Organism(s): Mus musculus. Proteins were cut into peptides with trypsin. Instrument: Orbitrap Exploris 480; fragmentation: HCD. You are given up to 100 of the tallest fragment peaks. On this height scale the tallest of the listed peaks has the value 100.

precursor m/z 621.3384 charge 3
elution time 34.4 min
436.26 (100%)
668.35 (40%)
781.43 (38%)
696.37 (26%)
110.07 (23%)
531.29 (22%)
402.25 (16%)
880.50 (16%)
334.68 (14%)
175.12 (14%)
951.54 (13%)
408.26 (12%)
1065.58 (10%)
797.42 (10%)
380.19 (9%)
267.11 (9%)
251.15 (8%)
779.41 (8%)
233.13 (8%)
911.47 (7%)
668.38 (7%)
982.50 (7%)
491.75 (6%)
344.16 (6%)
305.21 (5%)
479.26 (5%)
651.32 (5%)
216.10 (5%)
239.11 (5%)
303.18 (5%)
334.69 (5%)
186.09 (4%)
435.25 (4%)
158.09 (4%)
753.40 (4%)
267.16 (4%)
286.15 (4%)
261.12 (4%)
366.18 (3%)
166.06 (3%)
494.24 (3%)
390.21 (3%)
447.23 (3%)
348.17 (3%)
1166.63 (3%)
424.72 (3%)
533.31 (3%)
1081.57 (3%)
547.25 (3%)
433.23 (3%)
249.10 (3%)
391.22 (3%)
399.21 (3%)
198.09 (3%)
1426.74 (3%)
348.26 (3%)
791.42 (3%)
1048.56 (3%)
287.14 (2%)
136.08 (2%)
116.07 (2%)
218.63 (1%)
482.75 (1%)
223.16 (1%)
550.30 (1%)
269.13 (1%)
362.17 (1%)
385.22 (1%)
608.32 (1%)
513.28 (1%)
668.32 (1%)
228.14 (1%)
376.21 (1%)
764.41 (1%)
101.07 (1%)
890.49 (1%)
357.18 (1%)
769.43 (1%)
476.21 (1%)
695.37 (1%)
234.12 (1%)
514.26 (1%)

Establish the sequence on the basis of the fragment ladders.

Neutral precursor mass: 1860.993 Da, from m/z 621.3384 at charge 3+.

From the C-terminus, the y series, with water plus one proton (19.018) as its origin:
y1 175.12: +156.10 = R
y2 303.18: +128.06 = Q
y3 402.25: +99.07 = V
y4 531.29: +129.04 = E
y5 668.35: +137.06 = H
y6 781.43: +113.08 = L/I
y7 880.50: +99.07 = V
y8 951.54: +71.04 = A
y9 1065.58: +114.04 = N
y10 1166.63: +101.05 = T
y12 1426.74: +260.11 = a gap that may be L/I + M(+15.99), or P + Y (this step gives no order)
Last y -> MH+ (whole peptide): 435.26 = M with the terminal +304.21

b ladder, starting at 1.007 for a proton, read from the N-terminus:
b1 436.26: +435.25 = M with the terminal +304.21
b2 533.31: +97.05 = P
b3 696.37: +163.06 = Y
b4 797.42: +101.05 = T
b5 911.47: +114.05 = N
b6 982.50: +71.03 = A
b7 1081.57: +99.07 = V

The peptide comes out as [TMTpro]-MPYTNAVIHEVQR, calculated mass 1860.984 Da. These steps cannot tell L from I.

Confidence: near certain, 99%
Fragment annotation: b1 436.26, y5 668.35, y6 781.43, b3 696.37, immonium H 110.07, y4 531.29, y3 402.25, y7 880.50, y5++ 334.68, y1 175.12, y8 951.54, a1 408.26, y9 1065.58, b4 797.42, int. IHE 380.19, int. HE 267.11, int. IH 251.15, b4-H2O 779.41, int. PY-CO 233.13, b5 911.47, a3 668.38, b6 982.50, int. PYT-H2O 344.16, tag ion 305.21, int. VIHE 479.26, y5-NH3 651.32, int. TN 216.10, int. HE-CO 239.11, y2 303.18, int. NA 186.09, y1-NH3 158.09, y2-NH3 286.15, int. PY 261.12, int. HEV 366.18, int. HEVQ 494.24, int. HEV-H2O 348.17, y10 1166.63, b2 533.31, b7 1081.57, int. PYTNA 547.25, int. HE-H2O 249.10, y6++ 391.22, int. TN-H2O 198.09, y12 1426.74, y9-NH3 1048.56, int. TNA 287.14, immonium Y 136.08, int. IH-CO 223.16, int. TNA-H2O 269.13, int. PYT 362.17, y3-NH3 385.22, y4-H2O 513.28, int. VQ 228.14, y6-NH3 764.41, immonium Q 101.07, int. EVQ 357.18, a4 769.43, int. PYTN 476.21, y4-NH3 514.26